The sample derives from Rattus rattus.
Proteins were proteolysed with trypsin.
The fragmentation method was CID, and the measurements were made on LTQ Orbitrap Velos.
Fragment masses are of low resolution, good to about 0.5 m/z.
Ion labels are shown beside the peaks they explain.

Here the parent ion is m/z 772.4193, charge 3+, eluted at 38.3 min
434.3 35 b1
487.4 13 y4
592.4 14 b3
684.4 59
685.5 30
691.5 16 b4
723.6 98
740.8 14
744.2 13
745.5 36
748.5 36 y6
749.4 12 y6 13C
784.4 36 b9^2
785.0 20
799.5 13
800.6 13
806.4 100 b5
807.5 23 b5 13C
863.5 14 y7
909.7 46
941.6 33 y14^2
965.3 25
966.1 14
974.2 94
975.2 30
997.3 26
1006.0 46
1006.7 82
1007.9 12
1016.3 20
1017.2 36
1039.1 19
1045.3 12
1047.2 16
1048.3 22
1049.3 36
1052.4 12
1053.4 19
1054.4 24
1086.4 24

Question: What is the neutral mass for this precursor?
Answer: 2314.236 Da, which is the difference m/z − 1.00728 multiplied by 3.

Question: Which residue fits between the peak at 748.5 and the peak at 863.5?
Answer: The residue matching the gap of 115.0 is aspartate (D), residue mass 115.0.

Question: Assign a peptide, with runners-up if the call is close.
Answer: (itraq8)-ETGVDLTK(itraq8)DNM(ox)ALQR (prob. 99%)

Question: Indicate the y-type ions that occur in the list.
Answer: y4, y6, y7 and y14.

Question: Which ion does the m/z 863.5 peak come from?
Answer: m/z 863.5 = y7; the last 7 residues (DNMALQR), charge 1+.

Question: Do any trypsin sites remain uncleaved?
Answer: Yes, 1: after K8.

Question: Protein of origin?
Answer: Stress-70 protein, mitochondrial (Hspa9, P48721, Rattus norvegicus), residues 293 to 307.